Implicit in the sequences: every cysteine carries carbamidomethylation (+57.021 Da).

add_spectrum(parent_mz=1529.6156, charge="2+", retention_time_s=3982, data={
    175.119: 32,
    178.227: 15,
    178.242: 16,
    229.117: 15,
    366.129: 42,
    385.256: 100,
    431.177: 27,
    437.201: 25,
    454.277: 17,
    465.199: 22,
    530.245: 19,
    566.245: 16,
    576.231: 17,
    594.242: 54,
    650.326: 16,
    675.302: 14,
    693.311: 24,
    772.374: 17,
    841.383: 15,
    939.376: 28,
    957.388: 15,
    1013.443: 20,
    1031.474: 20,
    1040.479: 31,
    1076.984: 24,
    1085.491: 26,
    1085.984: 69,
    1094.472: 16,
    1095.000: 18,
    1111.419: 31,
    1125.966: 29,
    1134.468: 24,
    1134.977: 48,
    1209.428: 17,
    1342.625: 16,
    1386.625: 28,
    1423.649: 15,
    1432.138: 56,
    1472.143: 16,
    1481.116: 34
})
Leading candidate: YSDVEVPASVTGHSFASDGDS[Phospho]GTCS[Phospho]PLR
Est. probability: 45%
Next best: YSDVEVPASVTGHSFAS[Phospho]DGDSGTCS[Phospho]PLR (25%); YSDVEVPASVTGHS[Phospho]FASDGDSGTCS[Phospho]PLR (10%)
Same sequence; the site is what is uncertain.
From protein: Alpha-adducin (Add1, Q9QYC0) | Species: Mus musculus | Observed mass: 3057.217 Da
Peak labels (top candidate):
y1 175.119
y3 385.256
b3 366.129
b4 465.199
b5 594.242
b6 693.311
b13 1342.625
y4-98 454.277
y7-98 772.374
y8-98 939.376
y10-98 1111.419
y18-98(2+) 957.388
y22-98(2+) 1134.468
b5-18 576.231
b6-18 675.302
a4 437.201
a5 566.245
int VE 229.117
int SDVE 431.177
y22-98(2+) isotope 1134.977

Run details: Taxon: Mus musculus. The digestion used trypsin. Instrument: Orbitrap Fusion Lumos (fragmentation by HCD).